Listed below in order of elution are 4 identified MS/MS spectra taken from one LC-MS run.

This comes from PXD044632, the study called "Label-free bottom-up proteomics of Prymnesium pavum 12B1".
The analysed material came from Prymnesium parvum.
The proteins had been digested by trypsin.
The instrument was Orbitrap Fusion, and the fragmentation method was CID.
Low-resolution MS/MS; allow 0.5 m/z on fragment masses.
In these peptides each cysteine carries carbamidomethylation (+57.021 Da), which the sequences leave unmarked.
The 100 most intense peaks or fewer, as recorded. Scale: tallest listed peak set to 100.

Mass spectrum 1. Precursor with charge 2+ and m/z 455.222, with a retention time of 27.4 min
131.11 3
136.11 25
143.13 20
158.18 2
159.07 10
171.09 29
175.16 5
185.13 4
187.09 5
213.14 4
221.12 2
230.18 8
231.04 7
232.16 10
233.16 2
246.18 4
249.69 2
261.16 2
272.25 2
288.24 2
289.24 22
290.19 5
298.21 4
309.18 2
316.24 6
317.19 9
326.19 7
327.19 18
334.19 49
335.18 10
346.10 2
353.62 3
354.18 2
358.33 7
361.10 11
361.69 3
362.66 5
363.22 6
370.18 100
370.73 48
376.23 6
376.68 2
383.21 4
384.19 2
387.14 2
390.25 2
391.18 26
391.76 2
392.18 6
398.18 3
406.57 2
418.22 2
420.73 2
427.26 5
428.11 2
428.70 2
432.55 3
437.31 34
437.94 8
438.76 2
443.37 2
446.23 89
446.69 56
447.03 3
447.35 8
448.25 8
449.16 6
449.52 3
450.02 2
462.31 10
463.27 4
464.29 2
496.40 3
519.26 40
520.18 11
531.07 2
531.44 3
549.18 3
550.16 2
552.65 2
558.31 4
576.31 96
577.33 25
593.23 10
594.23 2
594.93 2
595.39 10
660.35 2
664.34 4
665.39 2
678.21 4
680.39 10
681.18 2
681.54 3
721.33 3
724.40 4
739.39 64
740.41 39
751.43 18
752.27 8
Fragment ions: y1 = 175.16 | y2 = 232.16 | y3 = 361.10 | y4 = 462.31 | y5 = 519.26 | y6 = 576.31 | y7 = 739.39 | y7^2 = 370.18 | b2 = 171.09 | b3 = 334.19 | b4 = 391.18 | b5 = 448.25 | y6-H2O = 558.31 | y7-H2O = 721.33 | b3-H2O = 316.24 | b3-NH3 = 317.19 | a2 = 143.13 | a4 = 363.22 | precursor-H2O^2 = 446.23 | immonium Y = 136.11 | y4 iso1 = 463.27 | y5 iso1 = 520.18 | y6 iso1 = 577.33 | y7 iso1 = 740.41
Top candidate: GLYGGTEGR, 0.99
Molecular formula: C38H60N12O14
Order not shown by the fragments: G1-L2

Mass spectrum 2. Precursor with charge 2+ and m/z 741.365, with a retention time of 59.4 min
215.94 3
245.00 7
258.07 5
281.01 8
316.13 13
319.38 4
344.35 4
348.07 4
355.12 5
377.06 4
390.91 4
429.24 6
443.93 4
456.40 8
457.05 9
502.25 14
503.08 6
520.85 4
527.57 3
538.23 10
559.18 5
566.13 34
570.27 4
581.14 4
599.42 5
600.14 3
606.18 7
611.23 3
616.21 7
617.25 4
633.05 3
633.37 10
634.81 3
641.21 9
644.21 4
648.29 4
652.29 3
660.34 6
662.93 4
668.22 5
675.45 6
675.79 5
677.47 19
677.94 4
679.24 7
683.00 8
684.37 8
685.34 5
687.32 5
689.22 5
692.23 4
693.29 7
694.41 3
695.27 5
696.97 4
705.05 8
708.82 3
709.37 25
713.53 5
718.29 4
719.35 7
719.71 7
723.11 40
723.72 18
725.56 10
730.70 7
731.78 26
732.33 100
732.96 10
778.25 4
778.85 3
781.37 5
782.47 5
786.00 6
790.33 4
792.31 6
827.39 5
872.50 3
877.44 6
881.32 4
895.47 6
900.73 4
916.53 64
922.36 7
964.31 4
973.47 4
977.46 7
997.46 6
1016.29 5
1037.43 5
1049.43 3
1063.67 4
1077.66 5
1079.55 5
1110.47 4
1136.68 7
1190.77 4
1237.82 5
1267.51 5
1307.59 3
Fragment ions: y6 = 633.37 | y9 = 916.53 | y10 = 1079.55 | y11 = 1136.68 | b2 = 245.00 | b5 = 566.13 | a5 = 538.23
Top candidate: M[Oxidation]PTGYPSVTLQGSK, 0.98
Molecular formula: C64H104N16O22S
Order not shown by the fragments: M1-P2, P6-V8, T9-K14

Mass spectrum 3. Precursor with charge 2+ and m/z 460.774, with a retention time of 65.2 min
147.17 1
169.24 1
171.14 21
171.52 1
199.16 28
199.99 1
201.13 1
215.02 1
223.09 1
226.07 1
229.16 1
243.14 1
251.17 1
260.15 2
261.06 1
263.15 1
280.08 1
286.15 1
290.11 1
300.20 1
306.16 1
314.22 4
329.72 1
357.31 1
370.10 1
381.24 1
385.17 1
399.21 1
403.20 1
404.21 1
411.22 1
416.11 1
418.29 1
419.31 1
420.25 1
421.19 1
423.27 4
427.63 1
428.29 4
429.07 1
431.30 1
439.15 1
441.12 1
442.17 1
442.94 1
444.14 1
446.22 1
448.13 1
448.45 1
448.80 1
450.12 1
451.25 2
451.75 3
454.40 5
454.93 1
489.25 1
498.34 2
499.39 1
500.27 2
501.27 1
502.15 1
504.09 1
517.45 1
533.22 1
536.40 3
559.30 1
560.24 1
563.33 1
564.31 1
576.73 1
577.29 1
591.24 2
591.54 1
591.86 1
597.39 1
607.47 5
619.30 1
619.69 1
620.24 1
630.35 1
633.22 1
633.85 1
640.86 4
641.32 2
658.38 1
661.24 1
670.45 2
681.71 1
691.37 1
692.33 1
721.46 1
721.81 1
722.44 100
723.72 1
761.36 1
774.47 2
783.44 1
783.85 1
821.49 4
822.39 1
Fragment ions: y3 = 423.27 | y4 = 536.40 | y5 = 607.47 | y6 = 722.44 | y7 = 821.49 | b2 = 199.16 | b3 = 314.22 | b5 = 498.34 | a2 = 171.14 | precursor-H2O^2 = 451.75 | y7 iso1 = 822.39
Top candidate: VVDALYLK, 0.99
Molecular formula: C44H73N9O12
Order not shown by the fragments: Y6-K8

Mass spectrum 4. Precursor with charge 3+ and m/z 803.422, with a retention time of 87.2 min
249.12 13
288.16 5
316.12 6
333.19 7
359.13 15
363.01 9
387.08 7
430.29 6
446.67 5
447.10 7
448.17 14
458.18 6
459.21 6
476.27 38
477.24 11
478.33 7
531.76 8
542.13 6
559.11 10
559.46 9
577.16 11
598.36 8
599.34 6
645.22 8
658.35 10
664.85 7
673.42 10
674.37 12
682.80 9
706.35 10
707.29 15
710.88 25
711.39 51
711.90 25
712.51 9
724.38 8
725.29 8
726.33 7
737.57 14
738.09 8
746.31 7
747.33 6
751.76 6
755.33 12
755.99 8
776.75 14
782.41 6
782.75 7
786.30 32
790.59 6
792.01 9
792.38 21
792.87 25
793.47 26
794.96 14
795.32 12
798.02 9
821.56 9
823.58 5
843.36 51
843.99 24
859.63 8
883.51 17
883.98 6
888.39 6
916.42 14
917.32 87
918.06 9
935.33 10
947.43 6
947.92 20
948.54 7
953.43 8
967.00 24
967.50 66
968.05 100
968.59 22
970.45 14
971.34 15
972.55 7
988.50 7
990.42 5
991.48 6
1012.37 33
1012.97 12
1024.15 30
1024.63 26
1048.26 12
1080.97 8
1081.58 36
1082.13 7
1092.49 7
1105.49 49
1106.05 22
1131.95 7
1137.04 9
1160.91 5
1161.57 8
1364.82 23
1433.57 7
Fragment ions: y14^2 = 711.39 | y15^2 = 792.87 | y16^2 = 843.36 | y17^2 = 916.42 | y18^2 = 967.50 | y20^2 = 1080.97 | b2 = 249.12 | b3 = 363.01 | b4 = 476.27 | b5 = 577.16 | b6 = 724.38 | b8 = 988.50 | b18^2 = 968.05 | y10-NH3 = 1081.58 | b4-H2O = 458.18 | b6-H2O = 706.35 | b6-NH3 = 707.29 | b8-NH3 = 971.34 | y9 or b8-H2O = 970.45 | b4 iso1 = 477.24
Top candidate: M[Oxidation]TNITFTYPGAPKPQLTGVTVR, 0.99
Molecular formula: C108H174N28O32S
Order not shown by the fragments: M1-T2, P9-G18, V19-R22